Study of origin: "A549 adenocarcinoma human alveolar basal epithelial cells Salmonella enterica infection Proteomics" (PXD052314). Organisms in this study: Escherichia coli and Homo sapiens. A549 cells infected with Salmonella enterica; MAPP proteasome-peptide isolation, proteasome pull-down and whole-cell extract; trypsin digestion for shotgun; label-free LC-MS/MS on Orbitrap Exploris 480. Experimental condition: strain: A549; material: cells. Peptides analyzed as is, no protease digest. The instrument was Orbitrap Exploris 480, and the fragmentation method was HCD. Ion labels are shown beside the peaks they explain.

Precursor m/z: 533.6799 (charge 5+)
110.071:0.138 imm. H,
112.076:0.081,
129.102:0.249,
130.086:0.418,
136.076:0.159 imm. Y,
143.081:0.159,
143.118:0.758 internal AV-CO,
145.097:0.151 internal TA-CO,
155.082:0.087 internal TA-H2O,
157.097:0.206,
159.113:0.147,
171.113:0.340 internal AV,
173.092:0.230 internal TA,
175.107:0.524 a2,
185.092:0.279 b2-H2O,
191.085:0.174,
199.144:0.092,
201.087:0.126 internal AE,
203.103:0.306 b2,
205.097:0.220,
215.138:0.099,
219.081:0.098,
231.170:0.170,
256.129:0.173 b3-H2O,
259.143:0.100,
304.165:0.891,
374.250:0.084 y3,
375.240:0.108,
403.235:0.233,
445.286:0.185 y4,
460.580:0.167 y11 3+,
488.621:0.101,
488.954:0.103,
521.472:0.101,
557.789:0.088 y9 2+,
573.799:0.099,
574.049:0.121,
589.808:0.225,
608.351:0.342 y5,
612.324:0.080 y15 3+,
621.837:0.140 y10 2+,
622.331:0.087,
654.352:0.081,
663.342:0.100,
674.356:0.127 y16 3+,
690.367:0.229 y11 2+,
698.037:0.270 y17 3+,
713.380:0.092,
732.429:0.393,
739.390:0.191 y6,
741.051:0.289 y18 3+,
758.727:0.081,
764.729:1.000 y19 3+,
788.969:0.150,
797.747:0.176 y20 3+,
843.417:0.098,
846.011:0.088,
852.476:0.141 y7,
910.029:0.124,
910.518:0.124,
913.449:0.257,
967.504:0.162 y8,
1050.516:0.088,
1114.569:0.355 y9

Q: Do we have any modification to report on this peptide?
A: No reportable modification.

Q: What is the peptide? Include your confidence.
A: TTAVAEAWARLDHKFDLMYAKRA, 99%